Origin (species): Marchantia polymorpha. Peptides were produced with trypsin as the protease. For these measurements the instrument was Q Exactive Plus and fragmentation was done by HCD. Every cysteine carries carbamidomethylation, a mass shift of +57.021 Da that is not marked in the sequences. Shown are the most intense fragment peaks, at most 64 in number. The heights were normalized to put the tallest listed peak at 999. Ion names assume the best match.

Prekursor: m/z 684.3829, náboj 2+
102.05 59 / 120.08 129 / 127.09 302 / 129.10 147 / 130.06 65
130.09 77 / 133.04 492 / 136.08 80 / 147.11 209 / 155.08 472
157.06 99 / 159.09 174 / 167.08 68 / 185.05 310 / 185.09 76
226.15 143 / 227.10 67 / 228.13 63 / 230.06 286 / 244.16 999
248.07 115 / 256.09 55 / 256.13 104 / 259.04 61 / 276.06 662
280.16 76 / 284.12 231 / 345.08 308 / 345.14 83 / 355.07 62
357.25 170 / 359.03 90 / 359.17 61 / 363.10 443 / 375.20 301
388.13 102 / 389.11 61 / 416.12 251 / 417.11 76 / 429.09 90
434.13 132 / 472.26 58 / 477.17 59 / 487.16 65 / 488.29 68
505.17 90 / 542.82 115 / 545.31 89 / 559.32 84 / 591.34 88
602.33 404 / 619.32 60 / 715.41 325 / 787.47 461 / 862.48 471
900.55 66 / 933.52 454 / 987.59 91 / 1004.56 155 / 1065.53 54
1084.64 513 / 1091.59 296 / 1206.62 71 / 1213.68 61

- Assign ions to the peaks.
  147.11 = y1+ +K; 357.25 = y3+ +PI; 591.34 = y5+ +SF; 787.47 = y7+ +PV; 900.55 = y8+ +L; 987.59 = y9+ +S; 1084.64 = y10+ +P; 542.82 = y10++; 1213.68 = y11+ +E; 155.08 = b2+ +GP; 284.12 = b3+ +E; 129.10 = y1-H2O+; 130.09 = y1-NH3+; 127.09 = a2+; 256.13 = a3+; 102.05 = imm E; 120.08 = imm F

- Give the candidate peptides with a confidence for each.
  GPEPSLPVSFPIK
Confidence: 0.85
Not ruled out: GPEPSLPVSFIPK 0.15
Two adjacent residues could be the other way round.
Likely interfering peptide: CDSAAFLGGLMPK (2+, m/z 683.83): 244.16 = y2+; 276.06 = b2+; 363.10 = b3+; 375.20 = y3+; 434.13 = b4+; 488.29 = y4+; 505.17 = b5+; 545.31 = y5+; 602.33 = y6+; 715.41 = y7+; 862.48 = y8+; 933.52 = y9+; 1004.56 = y10+; 1091.59 = y11+; 1206.62 = y12+